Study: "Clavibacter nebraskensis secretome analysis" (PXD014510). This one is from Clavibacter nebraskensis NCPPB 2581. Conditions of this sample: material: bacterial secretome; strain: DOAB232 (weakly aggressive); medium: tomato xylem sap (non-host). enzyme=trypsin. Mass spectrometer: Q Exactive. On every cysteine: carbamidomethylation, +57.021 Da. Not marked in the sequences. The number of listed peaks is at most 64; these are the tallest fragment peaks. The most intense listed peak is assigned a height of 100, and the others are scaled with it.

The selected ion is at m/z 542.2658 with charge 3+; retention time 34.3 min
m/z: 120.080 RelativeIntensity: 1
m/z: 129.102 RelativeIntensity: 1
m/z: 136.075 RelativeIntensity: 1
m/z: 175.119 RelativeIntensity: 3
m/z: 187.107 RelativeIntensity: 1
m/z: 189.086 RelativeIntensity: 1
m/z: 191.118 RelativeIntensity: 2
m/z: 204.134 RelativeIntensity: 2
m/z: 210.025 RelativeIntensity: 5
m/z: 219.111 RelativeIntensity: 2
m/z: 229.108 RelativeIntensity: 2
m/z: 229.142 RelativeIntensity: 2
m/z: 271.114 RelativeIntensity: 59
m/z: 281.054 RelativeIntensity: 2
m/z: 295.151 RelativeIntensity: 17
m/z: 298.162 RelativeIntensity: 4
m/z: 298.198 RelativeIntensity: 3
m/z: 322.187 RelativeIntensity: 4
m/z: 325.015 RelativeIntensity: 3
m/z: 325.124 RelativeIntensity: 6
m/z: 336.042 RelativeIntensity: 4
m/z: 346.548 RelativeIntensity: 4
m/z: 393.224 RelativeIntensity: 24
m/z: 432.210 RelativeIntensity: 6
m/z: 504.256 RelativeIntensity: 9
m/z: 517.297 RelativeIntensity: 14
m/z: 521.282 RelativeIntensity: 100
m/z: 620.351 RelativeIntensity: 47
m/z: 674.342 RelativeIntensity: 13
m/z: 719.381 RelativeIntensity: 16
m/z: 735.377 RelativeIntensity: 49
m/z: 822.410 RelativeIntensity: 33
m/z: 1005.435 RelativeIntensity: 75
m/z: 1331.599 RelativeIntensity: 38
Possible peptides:
1) DKSTLEESDVQAFR, firm
Molecular formula: C68H109N19O27 | Theoretical neutral mass: 1623.7740 Da | Mass error: +0.9 ppm | Explained intensity: 65% | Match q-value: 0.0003 | Taxon: Clavibacter nebraskensis | Order taken from the database: D1-T4, L5-E7
Peak annotations: y4 = 521.282, b9 = 1005.435, y6 = 735.377, y5 = 620.351, y7 = 822.410, y3 = 393.224, y4-NH3 = 504.256, b4 = 432.210, y2 = 322.187, y1 = 175.119, internal-AF = 219.111, internal-AF-CO = 191.118, immonium F = 120.080, internal-ST = 189.086